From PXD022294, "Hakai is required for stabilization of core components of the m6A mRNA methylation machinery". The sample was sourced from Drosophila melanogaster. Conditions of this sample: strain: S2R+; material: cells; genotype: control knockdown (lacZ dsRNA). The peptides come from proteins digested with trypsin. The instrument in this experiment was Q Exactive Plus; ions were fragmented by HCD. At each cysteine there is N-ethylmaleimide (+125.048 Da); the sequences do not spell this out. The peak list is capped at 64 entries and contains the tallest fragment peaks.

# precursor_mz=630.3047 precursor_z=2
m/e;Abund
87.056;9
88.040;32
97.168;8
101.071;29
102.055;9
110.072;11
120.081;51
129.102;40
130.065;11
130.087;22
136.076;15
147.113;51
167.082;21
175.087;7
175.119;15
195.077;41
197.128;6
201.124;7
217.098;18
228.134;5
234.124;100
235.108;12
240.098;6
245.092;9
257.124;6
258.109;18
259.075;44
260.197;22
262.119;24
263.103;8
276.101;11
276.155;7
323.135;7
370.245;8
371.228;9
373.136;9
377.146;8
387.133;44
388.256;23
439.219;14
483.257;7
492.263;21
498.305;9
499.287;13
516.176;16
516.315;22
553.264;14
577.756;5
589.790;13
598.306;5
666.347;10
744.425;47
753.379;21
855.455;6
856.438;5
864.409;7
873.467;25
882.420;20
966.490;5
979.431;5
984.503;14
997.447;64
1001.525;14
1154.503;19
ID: (-17.03)-QM(+15.99)QEDLQQLK - highly likely, 90%
Modified residues: cyclisation to pyroglutamate on the N-terminus and oxidation on M2
Monoisotopic mass: 1258.5864 Da
Precursor mass error: +6.7 ppm
Share of listed intensity explained: 50%
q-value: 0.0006
From protein: Protein lava lamp (lva, Q8MSS1)
Position in protein: 484-493
Protein's organism: Drosophila melanogaster
Neutral mass: 1258.595 Da
Stretches of unproven order: Q1-M2, D5-L6
What each peak is: 88.040: immonium D; 101.071: immonium Q; 102.055: immonium E; 129.102: y1-H2O; 130.087: y1-NH3; 147.113: y1; 195.077: b2-CH4SO; 259.075: b2; 260.197: y2; 323.135: b3-CH4SO; 370.245: y3-H2O; 371.228: y3-NH3; 373.136: int QED; 387.133: b3; 388.256: y3; 492.263: y8-H2O^2; 498.305: y4-H2O; 499.287: y4-NH3; 516.176: b4; 516.315: y4; 598.306: precursor-CH4SO^2; 744.425: y6; 855.455: y7-H2O; 856.438: y7-NH3; 873.467: y7; 984.503: y8-NH3; 1001.525: y8
Probable second peptide in the scan: NFDESLNYEK [z=2] - 262.119: b2; 276.155: y2; 377.146: b3; 439.219: y3; 553.264: y4; 666.347: y5; 753.379: y6; 882.420: y7; 997.447: y8